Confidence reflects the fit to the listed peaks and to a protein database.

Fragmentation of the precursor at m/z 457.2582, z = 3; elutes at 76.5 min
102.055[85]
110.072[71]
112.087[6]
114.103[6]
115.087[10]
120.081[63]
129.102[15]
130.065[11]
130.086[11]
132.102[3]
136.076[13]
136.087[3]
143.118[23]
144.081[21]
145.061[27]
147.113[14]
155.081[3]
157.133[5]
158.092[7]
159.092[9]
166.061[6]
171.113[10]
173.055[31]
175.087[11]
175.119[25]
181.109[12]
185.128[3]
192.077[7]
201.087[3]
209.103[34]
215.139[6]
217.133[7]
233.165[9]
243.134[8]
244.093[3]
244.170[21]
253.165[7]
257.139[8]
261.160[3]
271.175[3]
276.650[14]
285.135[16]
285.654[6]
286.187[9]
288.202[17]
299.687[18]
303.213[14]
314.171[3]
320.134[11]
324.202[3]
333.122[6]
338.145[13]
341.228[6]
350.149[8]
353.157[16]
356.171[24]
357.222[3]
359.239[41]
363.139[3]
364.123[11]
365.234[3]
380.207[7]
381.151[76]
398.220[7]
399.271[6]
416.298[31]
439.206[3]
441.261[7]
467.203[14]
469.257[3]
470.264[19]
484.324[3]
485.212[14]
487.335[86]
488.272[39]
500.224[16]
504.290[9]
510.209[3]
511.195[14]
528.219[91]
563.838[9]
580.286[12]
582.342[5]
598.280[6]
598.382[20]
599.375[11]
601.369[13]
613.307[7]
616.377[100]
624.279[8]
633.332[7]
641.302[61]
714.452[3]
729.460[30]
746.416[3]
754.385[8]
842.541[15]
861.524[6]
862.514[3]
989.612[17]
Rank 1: [Carbamyl]-EAHFLLEALRK 99%
Precursor mass error: +1.0 ppm; Bonds covered: 10 of 10; Measured neutral mass: 1368.753 Da; Residues the ladder does not order: none
Peak labels: y(1) at 147.113, y(2) at 303.213, y(3) at 416.298, y(4) at 487.335, y(4)^2 at 244.170, y(5) at 616.377, y(6) at 729.460, y(6)^2 at 365.234, y(7) at 842.541, y(8) at 989.612, y(9)^2 at 563.838, b(1) at 173.055, b(2) at 244.093, b(3) at 381.151, b(4) at 528.219, b(5) at 641.302, b(6) at 754.385, y(1)-H2O at 129.102, y(1)-NH3 at 130.086, y(2)-NH3 at 286.187, y(3)-NH3 at 399.271, y(5)-H2O^2 at 299.687, b(3)-H2O at 363.139, b(4)-H2O at 510.209, a(1) at 145.061, a(3) at 353.157, a(4) at 500.224, a(5) at 613.307, int. AL-CO at 157.133, int. AH-CO at 181.109, int. AL at 185.128, int. EA at 201.087, int. AH at 209.103, int. LE-CO at 215.139, int. FL-CO at 233.165, int. LE at 243.134, int. HF-CO at 257.139, int. FL at 261.160, int. HF at 285.135, int. LEA at 314.171, int. ALR at 341.228, int. AHF at 356.171, int. HFL at 398.220, int. AHFL at 469.257, E immonium at 102.055, H immonium at 110.072, R-NH3 immonium at 112.087, F immonium at 120.081

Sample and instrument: This sample is of Homo sapiens origin. Sample conditions: material: liver tissue; method: LC-MS/MS, Q Exactive HF. Peptides were produced with trypsin as the protease. The experiment used HCD for fragmentation.